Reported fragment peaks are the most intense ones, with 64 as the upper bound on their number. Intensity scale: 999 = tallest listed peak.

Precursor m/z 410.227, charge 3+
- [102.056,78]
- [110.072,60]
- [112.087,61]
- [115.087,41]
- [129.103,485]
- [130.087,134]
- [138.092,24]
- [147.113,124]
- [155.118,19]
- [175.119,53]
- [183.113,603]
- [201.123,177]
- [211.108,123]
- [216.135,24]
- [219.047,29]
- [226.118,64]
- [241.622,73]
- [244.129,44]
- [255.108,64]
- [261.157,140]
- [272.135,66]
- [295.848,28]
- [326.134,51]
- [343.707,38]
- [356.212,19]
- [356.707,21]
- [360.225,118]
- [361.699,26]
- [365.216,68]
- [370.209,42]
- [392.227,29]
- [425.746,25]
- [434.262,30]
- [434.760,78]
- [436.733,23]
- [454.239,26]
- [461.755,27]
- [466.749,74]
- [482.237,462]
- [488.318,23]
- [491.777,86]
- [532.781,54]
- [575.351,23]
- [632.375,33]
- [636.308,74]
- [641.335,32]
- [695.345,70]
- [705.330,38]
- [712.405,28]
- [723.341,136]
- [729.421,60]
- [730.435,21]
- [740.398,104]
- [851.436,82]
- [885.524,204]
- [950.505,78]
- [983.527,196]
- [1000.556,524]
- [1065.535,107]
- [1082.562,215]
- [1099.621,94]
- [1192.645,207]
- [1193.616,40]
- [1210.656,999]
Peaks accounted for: 102.056 = a1, 112.087 = Imm-R-NH3, 129.103 = y1-H2O, 130.087 = y1-NH3, 147.113 = y1, 201.123 = a2, 211.108 = b2-H2O, 216.135 = internal SK, 241.622 = b4-H2O^2+, 244.129 = y2-NH3, 261.157 = y2, 272.135 = internal DR, 295.848 = y8^3+, 326.134 = b3-H2O, 356.212 = y7-H2O^2+, 356.707 = y7-NH3^2+, 360.225 = y3, 365.216 = y7^2+, 370.209 = internal PGSK, 434.262 = y8-H2O^2+, 434.760 = y8-NH3^2+, 482.237 = b4-H2O, 488.318 = y4, 491.777 = y9-H2O^2+, 532.781 = b10-H2O^2+, 575.351 = y5, 632.375 = y6, 636.308 = b6-H2O, 712.405 = y7-NH3, 723.341 = b7-H2O, 729.421 = y7, 851.436 = b8-H2O, 885.524 = y8, 950.505 = b9-H2O, 983.527 = y9-NH3, 1000.556 = y9, 1065.535 = b10-NH3, 1082.562 = b10, 1099.621 = y10
Hits:
- EVDRPGSKVNK (confidence 99%)
Chemical formula: C51H89N17O18; Monoisotopic mass: 1227.6571 Da; Intensity explained: 62%; Bond coverage: 10 of 10; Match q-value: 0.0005; From protein: Large ribosomal subunit protein uL3 (RPL3, P39023); Position in protein: 59-69; Organism: Homo sapiens; Neutral mass: 1227.659 Da; Order not shown by the fragments: none

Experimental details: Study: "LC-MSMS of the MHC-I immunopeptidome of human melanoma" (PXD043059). The specimen is from Homo sapiens. Sample conditions: extract: MHC class I immunoprecipitated peptides. Protease: none. The mass spectrometer used for acquisition was orbitrap.